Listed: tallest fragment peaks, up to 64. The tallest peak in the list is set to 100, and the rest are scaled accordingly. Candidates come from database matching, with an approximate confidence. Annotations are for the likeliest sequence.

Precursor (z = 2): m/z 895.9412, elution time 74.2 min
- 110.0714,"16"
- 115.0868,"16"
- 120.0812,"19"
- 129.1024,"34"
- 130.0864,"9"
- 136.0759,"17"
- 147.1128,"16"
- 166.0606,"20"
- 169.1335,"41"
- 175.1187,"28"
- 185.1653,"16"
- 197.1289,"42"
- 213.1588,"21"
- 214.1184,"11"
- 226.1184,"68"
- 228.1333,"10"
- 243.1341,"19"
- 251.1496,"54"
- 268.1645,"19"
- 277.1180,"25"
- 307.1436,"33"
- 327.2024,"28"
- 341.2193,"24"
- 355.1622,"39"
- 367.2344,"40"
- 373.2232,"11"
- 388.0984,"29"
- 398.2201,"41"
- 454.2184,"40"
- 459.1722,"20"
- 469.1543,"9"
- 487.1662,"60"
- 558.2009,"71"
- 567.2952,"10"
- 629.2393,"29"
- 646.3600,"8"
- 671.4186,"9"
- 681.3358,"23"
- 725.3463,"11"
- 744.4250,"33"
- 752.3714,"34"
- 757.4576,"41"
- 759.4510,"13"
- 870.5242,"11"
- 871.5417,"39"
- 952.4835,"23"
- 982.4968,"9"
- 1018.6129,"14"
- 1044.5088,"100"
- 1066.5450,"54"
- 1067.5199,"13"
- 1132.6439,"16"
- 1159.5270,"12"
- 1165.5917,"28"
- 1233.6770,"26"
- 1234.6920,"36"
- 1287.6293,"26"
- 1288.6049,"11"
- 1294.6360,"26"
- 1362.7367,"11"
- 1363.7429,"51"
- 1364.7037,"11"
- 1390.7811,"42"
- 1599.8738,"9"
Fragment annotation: imm F = 120.0812 | a2 = 129.1024 | y1-NH3 = 130.0864 | y1 = 147.1128 | y2 = 307.1436 | int PQE = 355.1622 | y3 = 454.2184 | y4 = 567.2952 | y5 = 681.3358 | b7 = 725.3463 | y6 = 752.3714 | y8 = 952.4835 | y9 = 1066.5450 | y10 = 1165.5917 | y11 = 1294.6360
Best candidate: VGDPQEVNSIANLFC[Carbamidomethyl]K [99%]
Formula: C77H123N21O26S
Bond coverage: 10 of 15
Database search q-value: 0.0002

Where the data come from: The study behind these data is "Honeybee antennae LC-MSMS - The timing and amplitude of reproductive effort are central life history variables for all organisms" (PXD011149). The sample material stems from Apis mellifera. Proteolysis: trypsin. MS used: Q Exactive.